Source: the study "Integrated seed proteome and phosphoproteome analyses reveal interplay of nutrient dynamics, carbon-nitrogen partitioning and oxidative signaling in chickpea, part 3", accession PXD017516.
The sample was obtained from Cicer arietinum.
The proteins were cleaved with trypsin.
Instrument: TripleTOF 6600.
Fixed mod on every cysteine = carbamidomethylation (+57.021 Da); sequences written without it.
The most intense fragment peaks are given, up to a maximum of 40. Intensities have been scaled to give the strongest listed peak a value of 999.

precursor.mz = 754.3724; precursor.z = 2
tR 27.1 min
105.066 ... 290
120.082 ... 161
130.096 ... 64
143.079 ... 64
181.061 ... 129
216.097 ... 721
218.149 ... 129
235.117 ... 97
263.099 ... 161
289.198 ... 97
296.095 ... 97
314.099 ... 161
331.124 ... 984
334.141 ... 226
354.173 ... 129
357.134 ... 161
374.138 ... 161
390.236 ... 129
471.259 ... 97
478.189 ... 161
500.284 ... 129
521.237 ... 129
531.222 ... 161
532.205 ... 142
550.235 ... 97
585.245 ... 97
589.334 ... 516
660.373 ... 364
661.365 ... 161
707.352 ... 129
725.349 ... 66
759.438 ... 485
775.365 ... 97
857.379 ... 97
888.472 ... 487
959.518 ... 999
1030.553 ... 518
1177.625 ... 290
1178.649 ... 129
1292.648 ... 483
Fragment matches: {"y2": 218.149, "y4": 390.236, "y6": 589.334, "y7": 660.373, "y8": 759.438, "y9": 888.472, "y10": 959.518, "y11": 1030.553, "y12": 1177.625, "y13": 1292.648, "b2": 216.097, "b3": 331.124, "b4": 478.189, "y5-H2O": 500.284, "y10-H2O²⁺": 471.259, "b3-NH3": 314.099, "b5-H2O": 531.222, "b5-NH3": 532.205, "internal DFA": 334.141, "F immonium": 120.082}
Best hit: SQDFAAEVAAQTAAK
How sure: 99%
Alternative assignments: none found
Mods: none | Formula: C64H102N18O24 | Theoretical neutral mass: 1506.7314 Da | Error: -0.8 ppm | Explained intensity: 75% | Protein match: Elongation factor Ts, mitochondrial (LOC101504765, A0A1S2Z0W2) | Protein positions: 835-849 | Taxon: Cicer arietinum | Measured neutral mass: 1506.730 Da